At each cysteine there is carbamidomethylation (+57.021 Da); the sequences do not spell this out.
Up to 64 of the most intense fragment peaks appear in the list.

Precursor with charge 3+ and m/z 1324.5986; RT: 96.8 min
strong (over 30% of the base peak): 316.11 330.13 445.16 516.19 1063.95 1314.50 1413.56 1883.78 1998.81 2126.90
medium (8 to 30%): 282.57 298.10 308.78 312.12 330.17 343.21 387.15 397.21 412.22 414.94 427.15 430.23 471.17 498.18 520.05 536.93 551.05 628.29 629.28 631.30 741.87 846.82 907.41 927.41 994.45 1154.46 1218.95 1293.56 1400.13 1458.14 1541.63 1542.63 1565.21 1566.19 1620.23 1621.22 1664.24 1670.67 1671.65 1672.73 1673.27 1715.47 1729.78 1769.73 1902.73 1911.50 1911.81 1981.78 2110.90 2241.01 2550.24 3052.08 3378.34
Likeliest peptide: DAEEAISQTIDTIVDMIKN[Deamidated]NVEQVCCSFECQPAR
Assignment confidence: leaning, 65%
Alternatives: DAEEAISQTIDTIVDMIKNN[Deamidated]VEQVCCSFECQPAR (doubtful, 35%)
Species: Homo sapiens | Neutral mass: 3970.774 Da
Fragment ions, taking the likeliest candidate: {"b5": 516.19, "y10": 1314.50, "y16": 1998.81, "y15": 1883.78, "b4": 445.16, "internal-AEE": 330.13, "b3": 316.11, "y17++": 1063.95, "y17": 2126.90, "y11": 1413.56, "y3": 343.21, "b6": 629.28, "y13": 1670.67, "y8": 994.45, "b3-H2O": 298.10, "y12 M+1": 1542.63, "y5": 631.30, "y14": 1769.73, "b4-H2O": 427.15, "b5-H2O": 498.18, "internal-AEE-H2O": 312.12, "b9-H2O": 927.41, "y23++": 1400.13, "y16-NH3": 1981.78, "y12": 1541.63, "y7": 907.41, "y27-NH3++": 1620.23, "y9": 1154.46, "internal-ISQT": 430.23, "internal-TID": 330.17}

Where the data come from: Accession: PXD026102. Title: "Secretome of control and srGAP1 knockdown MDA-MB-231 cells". Source species: Homo sapiens. The study asks how knockdown of the Rho GTPase-activating protein srGAP1 changes the proteins secreted by MDA-MB-231 breast cancer cells, in relation to metastasis. Conditioned media from control and srGAP1 shRNA knockdown cells were compared by label-free proteomics, with three biological replicates each measured in technical duplicate. The sample: strain: MDA-MB-231; material: conditioned medium (secretome); health: breast cancer; time: 48 h conditioning. The enzyme used for digestion was trypsin. Note that the instrument was Q Exactive HF.